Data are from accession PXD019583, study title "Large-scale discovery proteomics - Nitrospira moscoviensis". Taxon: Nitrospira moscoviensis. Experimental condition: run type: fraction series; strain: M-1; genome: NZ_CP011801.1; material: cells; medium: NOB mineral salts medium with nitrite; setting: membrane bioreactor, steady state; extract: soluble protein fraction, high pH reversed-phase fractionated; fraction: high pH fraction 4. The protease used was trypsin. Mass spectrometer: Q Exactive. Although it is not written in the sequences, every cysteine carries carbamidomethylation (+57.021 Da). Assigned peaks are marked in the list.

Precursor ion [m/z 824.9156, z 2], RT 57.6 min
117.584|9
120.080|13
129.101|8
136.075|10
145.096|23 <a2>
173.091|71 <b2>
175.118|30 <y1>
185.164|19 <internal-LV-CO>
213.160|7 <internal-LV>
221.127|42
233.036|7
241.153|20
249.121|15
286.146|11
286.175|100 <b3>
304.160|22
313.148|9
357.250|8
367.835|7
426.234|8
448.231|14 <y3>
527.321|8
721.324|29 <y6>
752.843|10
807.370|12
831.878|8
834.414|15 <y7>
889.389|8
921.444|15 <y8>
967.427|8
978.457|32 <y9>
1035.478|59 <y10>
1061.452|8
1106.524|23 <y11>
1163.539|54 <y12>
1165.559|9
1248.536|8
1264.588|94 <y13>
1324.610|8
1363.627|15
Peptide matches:
- TALVTGAGGSIGSELCR	0.99
Elemental formula: C67H117N21O25S
Calculated monoisotopic mass: 1647.8250 Da
Error: -5.1 ppm
Cleavages seen: 12 of 16
Protein match: Putative polysaccharide biosynthesis protein EpsC (epsC, A0A0K2GFY8)
Observed mass: 1647.817 Da
Residues the ladder does not order: T1-A2, G12-E14, L15-C16